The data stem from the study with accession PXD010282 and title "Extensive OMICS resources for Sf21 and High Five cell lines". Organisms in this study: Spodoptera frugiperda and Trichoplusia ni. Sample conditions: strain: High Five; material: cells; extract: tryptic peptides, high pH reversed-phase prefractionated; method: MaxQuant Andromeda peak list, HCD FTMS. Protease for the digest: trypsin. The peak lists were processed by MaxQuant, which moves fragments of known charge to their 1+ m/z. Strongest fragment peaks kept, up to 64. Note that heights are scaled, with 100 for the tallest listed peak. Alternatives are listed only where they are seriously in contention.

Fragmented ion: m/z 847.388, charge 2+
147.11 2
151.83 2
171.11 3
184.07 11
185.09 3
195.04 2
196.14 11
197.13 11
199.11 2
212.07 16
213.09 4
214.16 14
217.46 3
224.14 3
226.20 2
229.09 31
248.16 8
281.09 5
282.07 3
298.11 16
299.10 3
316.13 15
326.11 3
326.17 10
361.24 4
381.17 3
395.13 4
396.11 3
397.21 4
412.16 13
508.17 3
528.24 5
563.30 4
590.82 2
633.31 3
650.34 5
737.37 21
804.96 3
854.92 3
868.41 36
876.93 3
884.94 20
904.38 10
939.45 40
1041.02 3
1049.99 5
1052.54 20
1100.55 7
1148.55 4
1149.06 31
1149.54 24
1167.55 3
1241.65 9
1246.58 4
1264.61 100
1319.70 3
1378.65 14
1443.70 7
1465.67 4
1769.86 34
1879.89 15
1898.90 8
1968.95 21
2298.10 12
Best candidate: NNSNPDLAMSSSDITK
Chance of being right: 99%
Could also be: n/a
PTMs: none
Chemical formula: C67H112N20O29S
Monoisotopic mass: 1692.7625 Da
Matched intensity: 59%
Cleavages seen: 13 of 15
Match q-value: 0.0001
Protein match: Kinesin-like protein (LOC113498683, A0A7E5W254)
Position in protein: 190-205
Residues whose order the peaks leave open: S12-D13
Annotated peaks: y1 = 147.11, int. PD-CO = 185.09, b2-NH3 = 212.07, int. PD = 213.09, b2 = 229.09, y2 = 248.16, b3-H2O = 298.11, b3-NH3 = 299.10, b3 = 316.13, int. PDL = 326.17, y3 = 361.24, int. PDLA = 397.21, b4-H2O = 412.16, y5 = 563.30, y6-NH3 = 633.31, y6 = 650.34, y7 = 737.37, y8 = 868.41, y9 = 939.45, y10 = 1052.54, y11-H2O = 1149.54, y11 = 1167.55, y12-H2O = 1246.58, y12 = 1264.61, y13 = 1378.65, y14 = 1465.67